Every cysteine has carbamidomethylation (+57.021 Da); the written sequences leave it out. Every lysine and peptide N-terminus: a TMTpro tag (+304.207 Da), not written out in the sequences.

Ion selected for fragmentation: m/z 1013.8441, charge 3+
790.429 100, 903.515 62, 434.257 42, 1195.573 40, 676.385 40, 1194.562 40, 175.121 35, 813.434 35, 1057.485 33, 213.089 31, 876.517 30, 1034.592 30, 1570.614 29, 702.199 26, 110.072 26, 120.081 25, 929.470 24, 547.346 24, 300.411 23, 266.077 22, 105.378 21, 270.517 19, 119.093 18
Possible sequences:
- EIENLILNDPDFQHEDYNFLTR, fairly high, 90%
Modifications: only the fixed ones; Molecular formula: C130[13C]7H204N32[15N]2O44; Monoisotopic mass: 3038.4946 Da; Share of listed intensity explained: 69%; Backbone bonds with an ion: 10 of 21; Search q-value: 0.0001; Order not shown by the fragments: I6-Q13, E15-D16, N18-T21
Marked peaks:
790.429 100 b4, 903.515 62 b5, 434.257 42 b1, 1195.573 40 b17++, 676.385 40 b3, 1194.562 40 y9, 175.121 35 y1, 813.434 35 y6, 1057.485 33 y8, 213.089 31 DP internal, 876.517 30 ?, 1034.592 30 ?, 1570.614 29 ?, 702.199 26 ?, 110.072 26 immonium H, 120.081 25 immonium F, 929.470 24 ?, 547.346 24 b2, 300.411 23 ?, 266.077 22 ?, 105.378 21 ?, 270.517 19 ?, 119.093 18 ?

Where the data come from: Source species: Mus musculus. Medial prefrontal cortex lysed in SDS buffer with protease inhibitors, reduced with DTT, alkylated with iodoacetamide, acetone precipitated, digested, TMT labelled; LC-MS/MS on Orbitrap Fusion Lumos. Experimental condition: material: medial prefrontal cortex. The enzyme used for digestion was trypsin. The data come from Orbitrap Fusion Lumos.